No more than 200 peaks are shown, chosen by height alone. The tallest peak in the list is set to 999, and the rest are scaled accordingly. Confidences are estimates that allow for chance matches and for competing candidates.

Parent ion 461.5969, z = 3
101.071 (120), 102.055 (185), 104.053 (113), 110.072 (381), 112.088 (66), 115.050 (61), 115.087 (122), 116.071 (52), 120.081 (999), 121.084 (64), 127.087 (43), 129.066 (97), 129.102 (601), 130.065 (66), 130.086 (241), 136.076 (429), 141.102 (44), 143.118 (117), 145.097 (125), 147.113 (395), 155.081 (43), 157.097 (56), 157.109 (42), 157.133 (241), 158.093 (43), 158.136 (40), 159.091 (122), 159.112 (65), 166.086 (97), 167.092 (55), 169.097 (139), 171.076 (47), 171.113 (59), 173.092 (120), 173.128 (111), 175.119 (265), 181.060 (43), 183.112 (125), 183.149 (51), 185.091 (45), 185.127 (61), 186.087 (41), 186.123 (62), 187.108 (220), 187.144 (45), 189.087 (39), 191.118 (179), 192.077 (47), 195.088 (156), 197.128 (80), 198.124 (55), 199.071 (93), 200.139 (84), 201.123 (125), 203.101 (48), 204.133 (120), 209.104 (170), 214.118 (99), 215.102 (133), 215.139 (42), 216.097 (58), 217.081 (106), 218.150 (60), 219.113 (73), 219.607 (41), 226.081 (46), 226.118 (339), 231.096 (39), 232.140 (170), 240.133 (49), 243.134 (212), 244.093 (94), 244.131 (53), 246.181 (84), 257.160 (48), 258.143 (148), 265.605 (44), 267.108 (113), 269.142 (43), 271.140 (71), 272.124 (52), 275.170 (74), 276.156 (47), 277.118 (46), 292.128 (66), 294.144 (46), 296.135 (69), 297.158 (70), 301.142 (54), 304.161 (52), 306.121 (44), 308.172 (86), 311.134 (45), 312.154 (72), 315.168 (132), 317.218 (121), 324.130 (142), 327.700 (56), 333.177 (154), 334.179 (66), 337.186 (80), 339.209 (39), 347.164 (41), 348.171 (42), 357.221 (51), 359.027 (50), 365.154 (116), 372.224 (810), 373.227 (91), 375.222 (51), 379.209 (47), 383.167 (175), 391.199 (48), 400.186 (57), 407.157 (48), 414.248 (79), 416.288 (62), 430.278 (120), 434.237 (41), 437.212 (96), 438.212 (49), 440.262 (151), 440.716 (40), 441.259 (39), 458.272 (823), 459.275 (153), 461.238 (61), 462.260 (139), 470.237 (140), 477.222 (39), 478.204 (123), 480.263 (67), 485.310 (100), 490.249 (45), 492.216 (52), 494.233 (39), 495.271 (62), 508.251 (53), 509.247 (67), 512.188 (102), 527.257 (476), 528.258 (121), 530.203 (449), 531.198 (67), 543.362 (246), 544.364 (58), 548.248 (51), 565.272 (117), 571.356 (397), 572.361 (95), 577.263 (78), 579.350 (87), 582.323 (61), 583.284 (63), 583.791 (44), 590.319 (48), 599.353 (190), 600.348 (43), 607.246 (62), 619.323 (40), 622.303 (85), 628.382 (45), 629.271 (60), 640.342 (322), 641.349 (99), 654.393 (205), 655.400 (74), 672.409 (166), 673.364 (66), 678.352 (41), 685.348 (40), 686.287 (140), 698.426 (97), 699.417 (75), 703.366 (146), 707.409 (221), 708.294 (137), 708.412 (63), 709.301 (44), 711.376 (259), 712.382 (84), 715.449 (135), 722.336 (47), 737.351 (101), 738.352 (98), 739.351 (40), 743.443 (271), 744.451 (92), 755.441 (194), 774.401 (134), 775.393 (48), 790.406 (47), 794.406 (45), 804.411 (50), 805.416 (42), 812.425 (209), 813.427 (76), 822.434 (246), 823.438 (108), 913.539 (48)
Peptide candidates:
#1 RISTITALGHEGK (0.99)
Theoretical neutral mass: 1381.7678 Da
Precursor error: +0.8 ppm
Backbone bonds with an ion: 10 of 12
Source protein: Remodeling and spacing factor 1 (RSF1, Q96T23)
Precursor neutral mass: 1381.769 Da
Fragment annotation: 102.055 = E immonium, 110.072 = H immonium, 112.088 = R-NH3 immonium, 127.087 = b2-NH3++, 129.102 = y1-H2O+, 130.086 = y1-NH3+, 147.113 = y1+, 167.092 = y3++, 186.123 = y2-H2O+, 187.108 = y2-NH3+, 204.133 = y2+, 306.121 = int(GHE-H2O), 308.172 = int(LGH), 315.168 = y3-H2O+, 324.130 = int(GHE), 327.700 = b6-H2O++, 333.177 = y3+, 334.179 = y3+ 13C, 357.221 = b3+, 372.224 = b7++, 379.209 = int(ALGH), 430.278 = a4+, 437.212 = int(LGHE), 438.212 = int(LGHE) 13C, 440.262 = b4-H2O+, 458.272 = b4+, 459.275 = b4+ 13C, 470.237 = y4+, 509.247 = y5-H2O+, 527.257 = y5+, 528.258 = y5+ 13C, 543.362 = a5+, 544.364 = a5+ 13C, 571.356 = b5+, 572.361 = b5+ 13C, 640.342 = y6+, 641.349 = y6+ 13C, 654.393 = b6-H2O+, 655.400 = b6-H2O+ 13C, 672.409 = b6+, 711.376 = y7+, 712.382 = y7+ 13C, 715.449 = a7+, 743.443 = b7+, 744.451 = b7+ 13C, 812.425 = y8+, 813.427 = y8+ 13C, 913.539 = b9+

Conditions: The sample derives from Homo sapiens. The digest was prepared with trypsin. The spectra were recorded with HCD fragmentation.